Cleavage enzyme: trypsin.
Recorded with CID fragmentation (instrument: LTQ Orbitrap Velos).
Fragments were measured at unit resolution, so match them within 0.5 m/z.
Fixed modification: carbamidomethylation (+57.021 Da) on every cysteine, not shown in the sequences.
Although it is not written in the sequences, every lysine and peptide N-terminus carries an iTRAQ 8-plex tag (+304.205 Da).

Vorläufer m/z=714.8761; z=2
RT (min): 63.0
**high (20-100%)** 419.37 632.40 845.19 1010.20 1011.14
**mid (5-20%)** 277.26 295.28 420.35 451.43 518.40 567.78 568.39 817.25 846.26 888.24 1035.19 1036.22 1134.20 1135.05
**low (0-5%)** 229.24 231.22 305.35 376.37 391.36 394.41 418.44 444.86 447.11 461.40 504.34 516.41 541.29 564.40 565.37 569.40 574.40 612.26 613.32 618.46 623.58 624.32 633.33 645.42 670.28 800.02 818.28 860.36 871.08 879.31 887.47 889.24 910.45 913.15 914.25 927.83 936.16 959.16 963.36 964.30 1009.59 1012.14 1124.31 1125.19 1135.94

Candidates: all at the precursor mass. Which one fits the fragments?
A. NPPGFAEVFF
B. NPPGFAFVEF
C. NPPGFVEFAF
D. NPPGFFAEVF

B

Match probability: 99%
Labelled peaks: 612.26 -> y5 | 1010.20 -> y9 | 419.37 -> b1 | 817.25 -> b5 | 888.24 -> b6 | 1035.19 -> b7 | 1134.20 -> b8 | 860.36 -> a6 | 420.35 -> b1 iso1 | 818.28 -> b5 iso1 | 889.24 -> b6 iso1 | 1011.14 -> y9 iso1 | 1036.22 -> b7 iso1